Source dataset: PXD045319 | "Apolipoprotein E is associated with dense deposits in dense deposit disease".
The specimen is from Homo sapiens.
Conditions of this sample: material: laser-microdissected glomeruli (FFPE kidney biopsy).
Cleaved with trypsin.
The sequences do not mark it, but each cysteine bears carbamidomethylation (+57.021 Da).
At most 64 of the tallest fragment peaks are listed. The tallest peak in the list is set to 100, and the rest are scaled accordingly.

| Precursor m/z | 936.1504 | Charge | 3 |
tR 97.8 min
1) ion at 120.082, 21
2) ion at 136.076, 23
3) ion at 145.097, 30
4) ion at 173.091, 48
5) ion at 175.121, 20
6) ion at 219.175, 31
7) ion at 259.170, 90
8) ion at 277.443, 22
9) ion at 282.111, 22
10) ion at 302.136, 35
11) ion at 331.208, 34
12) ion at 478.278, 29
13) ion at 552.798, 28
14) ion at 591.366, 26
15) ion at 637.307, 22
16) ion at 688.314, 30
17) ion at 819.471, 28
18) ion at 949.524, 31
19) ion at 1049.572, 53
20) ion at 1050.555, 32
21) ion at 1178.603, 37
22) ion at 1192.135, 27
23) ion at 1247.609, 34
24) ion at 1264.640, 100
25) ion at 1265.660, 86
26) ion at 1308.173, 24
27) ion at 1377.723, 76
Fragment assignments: 175.121 y1 +R, 331.208 y3 +GV, 478.278 y4 +F, 591.366 y5 +L, 819.471 y7 +EV, 1049.572 y9 +TE, 1264.640 y11 +SQ, 1377.723 y12 +I, 173.091 b2 +TA, 302.136 b3 +E, 1247.609 y11-NH3, 145.097 a2, 120.082 imm(F)
Shortlist:
1) TAELSDSVGEILDVISQTEEVLFGVR [probable, 90%]
PTMs: none; Chemical formula: C122H200N30O45; Precursor error: +0.4 ppm; Share of listed intensity explained: 52%; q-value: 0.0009; From protein: Dendrin (DDN, O94850); Species: Homo sapiens; Residues the ladder does not order: T1-A2, L4-V14, S16-Q17, T18-E19, E20-V21, G24-V25